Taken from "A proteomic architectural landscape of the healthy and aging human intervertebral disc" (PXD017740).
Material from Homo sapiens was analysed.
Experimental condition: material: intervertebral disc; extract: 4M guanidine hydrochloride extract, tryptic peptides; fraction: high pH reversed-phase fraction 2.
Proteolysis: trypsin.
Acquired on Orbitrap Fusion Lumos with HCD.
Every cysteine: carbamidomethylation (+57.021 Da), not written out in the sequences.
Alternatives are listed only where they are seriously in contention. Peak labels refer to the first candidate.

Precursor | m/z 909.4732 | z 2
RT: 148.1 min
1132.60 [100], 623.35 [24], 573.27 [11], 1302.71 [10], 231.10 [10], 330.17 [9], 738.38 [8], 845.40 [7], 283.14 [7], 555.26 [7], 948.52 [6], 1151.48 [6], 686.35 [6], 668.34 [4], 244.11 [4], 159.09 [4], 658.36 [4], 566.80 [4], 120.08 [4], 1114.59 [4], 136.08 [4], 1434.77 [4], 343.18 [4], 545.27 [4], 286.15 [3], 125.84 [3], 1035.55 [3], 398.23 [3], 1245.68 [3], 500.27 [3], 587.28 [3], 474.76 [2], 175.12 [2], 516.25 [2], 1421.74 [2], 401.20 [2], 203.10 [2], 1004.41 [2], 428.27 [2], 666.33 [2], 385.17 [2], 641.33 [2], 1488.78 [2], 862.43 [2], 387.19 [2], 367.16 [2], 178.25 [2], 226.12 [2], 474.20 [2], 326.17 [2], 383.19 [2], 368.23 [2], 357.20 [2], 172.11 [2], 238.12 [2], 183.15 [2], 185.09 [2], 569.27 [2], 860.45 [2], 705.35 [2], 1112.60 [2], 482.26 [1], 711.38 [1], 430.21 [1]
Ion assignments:
120.08	imm F
159.09	imm W
175.12	y1
185.09	int PS
203.10	a2
231.10	b2
244.11	int WG
286.15	int VW
326.17	int PID
330.17	b3
343.18	int VWG
474.76	y8²⁺
516.25	b4
545.27	a5
555.26	b5-H2O
566.80	y10²⁺
573.27	b5
623.35	y5
658.36	a6
668.34	b6-H2O
686.35	b6
738.38	y6
948.52	y8
1035.55	y9
1114.59	y10-H2O
1132.60	y10
1245.68	y11
1302.71	y12
1488.78	y13
Peptide call: TEVWGIPSPIDTVFTR
ID confidence: very strong
Mods: none
Monoisotopic mass: 1816.9359 Da
Precursor neutral mass: 1816.932 Da
Specificity: one end was not made by the enzyme